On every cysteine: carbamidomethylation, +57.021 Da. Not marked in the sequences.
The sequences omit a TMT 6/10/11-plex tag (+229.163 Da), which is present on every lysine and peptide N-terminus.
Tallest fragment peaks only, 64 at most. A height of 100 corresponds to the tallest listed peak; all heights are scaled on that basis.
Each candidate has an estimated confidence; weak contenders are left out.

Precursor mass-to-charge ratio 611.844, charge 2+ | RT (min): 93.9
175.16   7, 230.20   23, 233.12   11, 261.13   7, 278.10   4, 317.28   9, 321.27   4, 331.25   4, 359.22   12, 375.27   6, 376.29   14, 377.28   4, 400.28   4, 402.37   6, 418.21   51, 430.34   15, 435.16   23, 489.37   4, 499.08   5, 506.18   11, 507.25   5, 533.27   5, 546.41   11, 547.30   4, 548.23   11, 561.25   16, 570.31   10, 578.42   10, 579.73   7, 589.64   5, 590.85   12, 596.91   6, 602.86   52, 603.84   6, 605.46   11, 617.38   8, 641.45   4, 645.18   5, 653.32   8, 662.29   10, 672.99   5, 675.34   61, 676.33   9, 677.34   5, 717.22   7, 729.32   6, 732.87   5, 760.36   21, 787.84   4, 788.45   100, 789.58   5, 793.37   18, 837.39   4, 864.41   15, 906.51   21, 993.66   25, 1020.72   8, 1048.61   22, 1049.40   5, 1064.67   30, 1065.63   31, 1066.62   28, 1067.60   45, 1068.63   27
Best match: SLMNIPYR
Estimated probability: 99%
Mods: only the fixed ones
Chemical formula: C52[13C]4H92N13[15N]O14S
Calculated mass: 1221.6743 Da
Share of listed intensity explained: 47%
Bonds covered: 6 of 7
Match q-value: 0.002
Source protein: Phosphoserine aminotransferase (PAPYR_1542, A0ABQ8URU9)
Position in protein: 303-310
Protein's organism: Paratrimastix pyriformis
Residues whose order the peaks leave open: P6-Y7
Identified fragments:
mz,ion
175.16,y1
435.16,y3
548.23,y4
662.29,y5
793.37,y6
906.51,y7
317.28,b1
430.34,b2
561.25,b3
675.34,b4
788.45,b5
1048.61,b7
321.27,y2-NH3
418.21,y3-NH3
402.37,a2
533.27,a3
602.86,parent-H2O^2
676.33,b4 13C
789.58,b5 13C

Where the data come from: Species: Paratrimastix pyriformis. Experimental condition: material: cells; tmt channels: differential centrifugation subcellular fractions (LOPIT). Peptides were produced with trypsin as the protease. Instrument and fragmentation method: Orbitrap Fusion, CID. Fragment tolerance: 0.5 m/z.